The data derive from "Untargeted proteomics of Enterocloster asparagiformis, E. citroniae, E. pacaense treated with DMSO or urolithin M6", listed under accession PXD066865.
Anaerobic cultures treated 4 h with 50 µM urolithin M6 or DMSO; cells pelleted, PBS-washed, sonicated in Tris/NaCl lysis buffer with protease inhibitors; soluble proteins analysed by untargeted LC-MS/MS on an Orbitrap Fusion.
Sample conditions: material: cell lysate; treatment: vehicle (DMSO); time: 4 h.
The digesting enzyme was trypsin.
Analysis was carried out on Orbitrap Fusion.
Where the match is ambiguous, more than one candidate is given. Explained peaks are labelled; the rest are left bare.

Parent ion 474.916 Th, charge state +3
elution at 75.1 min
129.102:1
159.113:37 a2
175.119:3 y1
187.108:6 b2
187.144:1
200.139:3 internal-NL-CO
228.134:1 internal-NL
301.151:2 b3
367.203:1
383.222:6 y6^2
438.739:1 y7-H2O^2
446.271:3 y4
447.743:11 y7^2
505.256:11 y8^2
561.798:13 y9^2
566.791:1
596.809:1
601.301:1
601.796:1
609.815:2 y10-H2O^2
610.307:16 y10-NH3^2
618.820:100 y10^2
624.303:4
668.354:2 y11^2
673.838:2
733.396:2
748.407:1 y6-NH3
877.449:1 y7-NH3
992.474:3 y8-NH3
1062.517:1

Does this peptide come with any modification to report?
None to report.

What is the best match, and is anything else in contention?
1. SVNLDEYRGLTR	high, 99%

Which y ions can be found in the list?
y1, y4, y6, y7, y8, y9, y10 and y11.

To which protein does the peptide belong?
Glucosamine-6-phosphate deaminase (nagB, C0CVT2, [Clostridium] asparagiforme), residues 63 to 74 (not unique: other genes encoding it, 1).

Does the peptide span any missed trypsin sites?
1: after R8.

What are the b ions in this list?
b2 and b3.